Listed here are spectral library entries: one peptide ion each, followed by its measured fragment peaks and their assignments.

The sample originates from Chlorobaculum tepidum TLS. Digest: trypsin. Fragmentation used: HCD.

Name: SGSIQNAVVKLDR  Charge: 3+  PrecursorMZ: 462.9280
630.394[100] y5, 513.292[97] y9-NH3 2+, 914.541[79] y8, 531.325[66] y4, 729.462[61] y6,
512.799[59] y9-H2O 2+, 800.499[52] y7, 403.230[39] y3, 521.804[36] y9 2+, 232.093[32] b3,
1042.599[23] y9, 457.775[21] y8 2+, 455.207[20], 201.123[20] int. SI, 360.029[18],
1025.574[18] y9-NH3, 396.188[18], 214.082[18] b3-H2O, 297.119[18], 186.087[16] int. NA,
359.029[16], 314.146[15] int. QNA, 398.240[15], 628.305[15], 251.150[15],
430.089[14], 226.082[14], 243.109[13] int. QN, 245.095[13], 235.119[13],
290.146[13] y2, 299.171[12], 308.172[12], 897.515[12] y8-NH3, 368.193[12],
242.150[12] int. IQ, 504.286[11], 692.303[11], 240.134[10], 446.199[10],
925.508[10], 570.362[10], 578.346[9] y10 2+, 296.135[9], 400.753[9] y7 2+,
405.744[9], 285.156[9] int. NAV, 365.235[8] y6 2+, 225.098[8], 198.087[8],
187.071[8], 204.098[8] a3, 212.139[7], 504.779[7], 351.167[7],
212.103[7], 275.171[7], 358.210[7], 223.155[6], 851.462[6],
218.150[6], 395.203[6], 315.700[6] y5 2+, 672.418[6]
How sure: 0.99